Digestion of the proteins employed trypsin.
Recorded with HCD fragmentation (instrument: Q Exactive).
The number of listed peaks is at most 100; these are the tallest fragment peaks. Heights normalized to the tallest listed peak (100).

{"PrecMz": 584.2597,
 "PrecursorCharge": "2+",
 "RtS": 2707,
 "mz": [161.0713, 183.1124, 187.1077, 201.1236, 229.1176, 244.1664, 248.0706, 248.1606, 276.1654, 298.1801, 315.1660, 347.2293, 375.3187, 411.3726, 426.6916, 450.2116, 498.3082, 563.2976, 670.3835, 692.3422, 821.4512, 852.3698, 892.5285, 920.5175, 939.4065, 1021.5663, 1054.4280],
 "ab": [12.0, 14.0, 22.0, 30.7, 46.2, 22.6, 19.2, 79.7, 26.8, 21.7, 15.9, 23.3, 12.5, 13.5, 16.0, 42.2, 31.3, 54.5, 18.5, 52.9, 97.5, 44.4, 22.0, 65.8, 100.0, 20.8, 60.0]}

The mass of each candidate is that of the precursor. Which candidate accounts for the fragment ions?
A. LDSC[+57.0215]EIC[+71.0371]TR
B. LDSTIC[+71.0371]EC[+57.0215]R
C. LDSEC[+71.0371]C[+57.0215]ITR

LDSC[+57.0215]EIC[+71.0371]TR, option A.

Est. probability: 90%
Peak labels: 201.1236 a2, 229.1176 b2, 248.0706 int. SC[+57.0215], 276.1654 y2, 426.6916 y6++, 450.2116 y3, 563.2976 y4, 692.3422 y5, 852.3698 y6, 939.4065 y7, 1054.4280 y8